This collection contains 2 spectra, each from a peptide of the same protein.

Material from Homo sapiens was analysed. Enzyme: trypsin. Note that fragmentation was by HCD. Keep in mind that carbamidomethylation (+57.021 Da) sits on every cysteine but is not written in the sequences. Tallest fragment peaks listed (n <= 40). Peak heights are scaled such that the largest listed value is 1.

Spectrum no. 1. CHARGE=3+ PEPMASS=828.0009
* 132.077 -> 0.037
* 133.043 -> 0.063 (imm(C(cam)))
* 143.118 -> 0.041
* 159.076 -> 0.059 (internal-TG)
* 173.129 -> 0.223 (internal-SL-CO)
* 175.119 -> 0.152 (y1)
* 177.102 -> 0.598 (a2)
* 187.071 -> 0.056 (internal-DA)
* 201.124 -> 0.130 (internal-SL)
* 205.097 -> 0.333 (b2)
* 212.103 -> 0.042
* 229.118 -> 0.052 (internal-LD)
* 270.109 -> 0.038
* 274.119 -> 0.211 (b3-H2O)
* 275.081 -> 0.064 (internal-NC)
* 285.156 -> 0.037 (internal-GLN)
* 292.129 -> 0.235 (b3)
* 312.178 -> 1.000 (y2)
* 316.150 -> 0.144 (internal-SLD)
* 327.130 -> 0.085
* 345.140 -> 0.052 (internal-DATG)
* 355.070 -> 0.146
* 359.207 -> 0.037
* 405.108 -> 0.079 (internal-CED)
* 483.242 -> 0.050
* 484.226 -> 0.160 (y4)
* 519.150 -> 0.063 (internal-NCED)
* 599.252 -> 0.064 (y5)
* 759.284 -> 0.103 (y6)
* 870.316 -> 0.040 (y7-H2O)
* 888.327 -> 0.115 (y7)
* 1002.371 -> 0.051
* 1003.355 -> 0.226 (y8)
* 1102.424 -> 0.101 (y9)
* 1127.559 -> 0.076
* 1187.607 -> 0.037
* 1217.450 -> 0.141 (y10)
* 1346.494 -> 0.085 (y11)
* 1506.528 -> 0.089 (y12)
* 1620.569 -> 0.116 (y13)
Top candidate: GFSLDATGLNCEDVDECDGN(+0.98)HR (very high, 99%)

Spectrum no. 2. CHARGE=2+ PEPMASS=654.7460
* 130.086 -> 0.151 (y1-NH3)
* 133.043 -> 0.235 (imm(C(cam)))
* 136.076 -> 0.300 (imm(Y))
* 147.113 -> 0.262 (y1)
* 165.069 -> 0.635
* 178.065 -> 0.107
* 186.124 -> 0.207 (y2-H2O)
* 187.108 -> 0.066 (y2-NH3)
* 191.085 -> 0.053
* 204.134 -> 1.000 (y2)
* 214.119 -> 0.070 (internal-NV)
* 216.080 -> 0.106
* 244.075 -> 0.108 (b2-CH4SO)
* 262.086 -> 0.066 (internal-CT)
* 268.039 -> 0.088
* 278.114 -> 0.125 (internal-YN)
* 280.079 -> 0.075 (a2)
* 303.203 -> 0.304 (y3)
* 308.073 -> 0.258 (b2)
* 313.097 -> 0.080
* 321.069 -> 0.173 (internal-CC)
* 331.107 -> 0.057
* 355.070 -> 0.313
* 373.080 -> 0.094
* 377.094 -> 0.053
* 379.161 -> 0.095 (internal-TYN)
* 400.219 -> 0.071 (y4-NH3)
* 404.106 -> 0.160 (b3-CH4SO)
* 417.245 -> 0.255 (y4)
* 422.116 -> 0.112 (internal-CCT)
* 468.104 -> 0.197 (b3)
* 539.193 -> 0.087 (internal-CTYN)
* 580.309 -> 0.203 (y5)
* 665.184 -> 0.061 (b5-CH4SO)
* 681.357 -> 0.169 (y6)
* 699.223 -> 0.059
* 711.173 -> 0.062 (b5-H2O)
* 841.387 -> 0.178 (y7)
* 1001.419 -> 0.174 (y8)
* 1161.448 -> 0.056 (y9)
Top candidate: M(+15.99)CCCTYNVGK (very high, 99%)

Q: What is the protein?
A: Fibrillin-2 (FBN2, P35556).